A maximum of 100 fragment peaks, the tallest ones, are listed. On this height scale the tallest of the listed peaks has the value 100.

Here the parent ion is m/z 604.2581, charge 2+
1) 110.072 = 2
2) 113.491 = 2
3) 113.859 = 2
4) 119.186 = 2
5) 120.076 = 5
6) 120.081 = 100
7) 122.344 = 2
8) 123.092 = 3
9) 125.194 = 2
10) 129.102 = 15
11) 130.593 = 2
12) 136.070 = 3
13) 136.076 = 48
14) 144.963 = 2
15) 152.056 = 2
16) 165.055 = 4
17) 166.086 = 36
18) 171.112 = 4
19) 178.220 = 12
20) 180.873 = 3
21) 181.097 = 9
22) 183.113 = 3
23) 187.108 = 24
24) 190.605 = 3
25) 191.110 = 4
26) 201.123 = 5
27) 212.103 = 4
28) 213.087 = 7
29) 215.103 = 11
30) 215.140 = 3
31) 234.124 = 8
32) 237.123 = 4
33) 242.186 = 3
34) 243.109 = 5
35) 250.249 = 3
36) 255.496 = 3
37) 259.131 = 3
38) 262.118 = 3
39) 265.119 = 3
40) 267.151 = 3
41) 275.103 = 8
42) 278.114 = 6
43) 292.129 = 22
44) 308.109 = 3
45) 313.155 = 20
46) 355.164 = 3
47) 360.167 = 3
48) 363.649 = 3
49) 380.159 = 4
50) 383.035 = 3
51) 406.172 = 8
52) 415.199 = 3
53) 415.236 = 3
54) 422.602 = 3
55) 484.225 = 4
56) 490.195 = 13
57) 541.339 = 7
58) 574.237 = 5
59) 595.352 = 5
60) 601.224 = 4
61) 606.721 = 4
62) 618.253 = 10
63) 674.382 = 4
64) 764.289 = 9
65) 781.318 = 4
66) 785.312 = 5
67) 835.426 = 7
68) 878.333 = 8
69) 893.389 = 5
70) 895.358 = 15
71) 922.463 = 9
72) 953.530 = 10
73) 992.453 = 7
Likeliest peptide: YQNPDYNFF
P(correct): 0.99
Chemical formula: C58H70N12O17 | Calculated monoisotopic mass: 1206.4982 Da | Matched intensity: 58% | Backbone bonds with an ion: 6 of 8 | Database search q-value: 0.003 | From protein: Beta-galactoside alpha-2,6-sialyltransferase 1 (ST6GAL1, P15907)
Annotation: 166.086 = y1, 313.155 = y2, 292.129 = b2, 406.172 = b3, 618.253 = b5, 781.318 = b6, 895.358 = b7, 785.312 = y6-NH3, 275.103 = b2-NH3, 601.224 = b5-NH3, 764.289 = b6-NH3, 878.333 = b7-NH3, 212.103 = int NP, 213.087 = int PD, 234.124 = int NF-CO, 243.109 = int QN, 262.118 = int NF, 278.114 = int YN, 490.195 = int NPDY, 120.081 = Imm-F, 136.076 = Imm-Y

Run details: Derived from Homo sapiens. Experimental condition: extract: HLA-I bound peptides (immunoprecipitation). The peptides went into the measurement without being digested by a protease. The mass spectrometer used was Orbitrap Fusion Lumos, with HCD as the fragmentation method.